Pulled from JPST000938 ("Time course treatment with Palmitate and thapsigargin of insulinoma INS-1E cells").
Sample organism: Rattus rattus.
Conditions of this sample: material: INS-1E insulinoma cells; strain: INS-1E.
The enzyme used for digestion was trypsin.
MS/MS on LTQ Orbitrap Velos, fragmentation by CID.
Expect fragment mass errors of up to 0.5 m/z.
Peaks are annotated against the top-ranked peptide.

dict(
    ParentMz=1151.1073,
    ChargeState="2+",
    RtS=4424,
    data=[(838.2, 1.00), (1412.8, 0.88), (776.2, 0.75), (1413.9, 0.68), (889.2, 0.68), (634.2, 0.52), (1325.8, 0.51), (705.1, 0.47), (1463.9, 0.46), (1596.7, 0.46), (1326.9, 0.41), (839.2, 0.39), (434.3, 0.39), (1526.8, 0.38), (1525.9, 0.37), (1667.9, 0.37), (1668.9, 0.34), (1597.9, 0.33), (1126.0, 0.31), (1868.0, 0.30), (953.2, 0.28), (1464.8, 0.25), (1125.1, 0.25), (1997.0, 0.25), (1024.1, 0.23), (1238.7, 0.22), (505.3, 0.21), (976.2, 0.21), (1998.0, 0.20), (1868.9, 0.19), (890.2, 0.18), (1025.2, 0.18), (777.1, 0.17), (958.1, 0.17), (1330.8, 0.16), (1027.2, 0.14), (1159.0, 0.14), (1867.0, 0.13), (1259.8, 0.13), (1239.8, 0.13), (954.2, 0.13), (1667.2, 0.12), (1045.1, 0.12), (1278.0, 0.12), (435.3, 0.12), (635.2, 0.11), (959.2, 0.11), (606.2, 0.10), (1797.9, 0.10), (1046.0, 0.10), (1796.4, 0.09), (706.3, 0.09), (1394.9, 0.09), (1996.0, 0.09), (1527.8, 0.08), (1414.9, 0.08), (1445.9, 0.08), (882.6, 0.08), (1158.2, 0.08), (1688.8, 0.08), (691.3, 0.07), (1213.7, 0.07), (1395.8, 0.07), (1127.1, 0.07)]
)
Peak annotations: 691.3 = y5, 838.2 = y6, 953.2 = y7, 1024.1 = y8, 1238.7 = y10, 1325.8 = y11, 1412.8 = y12, 1525.9 = y13, 1596.7 = y14, 1667.9 = y15, 1868.0 = y17, 434.3 = b1, 505.3 = b2, 634.2 = b3, 705.1 = b4, 776.2 = b5, 889.2 = b6, 976.2 = b7, 1867.0 = b15, 1330.8 = b11-H2O, 1445.9 = b12-H2O, 1996.0 = b16-H2O, 606.2 = a3, 635.2 = b3 M+1, 706.3 = b4 M+1, 777.1 = b5 M+1, 839.2 = y6 M+1, 890.2 = b6 M+1, 954.2 = y7 M+1, 1025.2 = y8 M+1, 1239.8 = y10 M+1, 1326.9 = y11 M+1, 1413.9 = y12 M+1, 1526.8 = y13 M+1, 1597.9 = y14 M+1, 1668.9 = y15 M+1, 1868.9 = y17 M+1
Sequences that fit:
1. [iTRAQ8plex]-EAEAALSSLTADFQQFLR (prob. 0.99)
PTMs: an iTRAQ 8-plex tag on the N-terminus; Chemical formula: C95[13C]7H161N26[15N]O33; Explained intensity: 76%; Backbone bonds with an ion: 13 of 17; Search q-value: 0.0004; Stretches of unproven order: L9-T10, F16-R18